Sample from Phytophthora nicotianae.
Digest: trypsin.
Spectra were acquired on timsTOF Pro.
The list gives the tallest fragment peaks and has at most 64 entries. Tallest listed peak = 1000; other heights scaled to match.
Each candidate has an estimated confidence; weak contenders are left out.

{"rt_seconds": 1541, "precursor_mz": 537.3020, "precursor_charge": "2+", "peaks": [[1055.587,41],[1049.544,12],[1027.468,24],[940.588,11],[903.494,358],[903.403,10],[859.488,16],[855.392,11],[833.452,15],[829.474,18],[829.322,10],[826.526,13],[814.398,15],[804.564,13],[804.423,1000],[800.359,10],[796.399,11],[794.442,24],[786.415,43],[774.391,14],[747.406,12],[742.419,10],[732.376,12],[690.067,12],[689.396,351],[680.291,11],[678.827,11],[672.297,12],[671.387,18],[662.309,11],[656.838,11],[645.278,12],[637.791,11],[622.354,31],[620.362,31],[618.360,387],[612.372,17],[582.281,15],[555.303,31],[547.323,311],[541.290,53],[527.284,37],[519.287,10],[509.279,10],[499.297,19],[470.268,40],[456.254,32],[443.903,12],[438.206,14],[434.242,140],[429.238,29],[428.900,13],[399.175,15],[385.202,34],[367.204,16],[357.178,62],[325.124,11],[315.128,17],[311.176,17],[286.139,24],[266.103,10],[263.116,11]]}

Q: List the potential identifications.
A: GLVDAALTASR
Assignment confidence: high
Lower-ranked matches: n/a

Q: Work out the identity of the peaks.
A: {"y4": 434.242, "y5": 547.323, "y6": 618.360, "y7": 689.396, "y8": 804.423, "y9": 903.494, "b5": 456.254, "b6": 527.284, "y7-H2O": 671.387, "y8-H2O": 786.415, "b4-H2O": 367.204, "b6-H2O": 509.279, "b7-H2O": 622.354, "b9-H2O": 794.442, "VDA internal": 286.139, "VDAA internal": 357.178}

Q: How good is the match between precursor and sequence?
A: The calculated m/z is 537.3011, so the error is +1.7 ppm.

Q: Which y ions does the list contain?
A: y4, y5, y6, y7, y8 and y9.

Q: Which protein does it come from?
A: protein disulfide-isomerase (L916_11060, W2IUG1), residues 123 to 133 (other genes whose proteins hold it: 1).

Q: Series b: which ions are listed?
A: b5 and b6.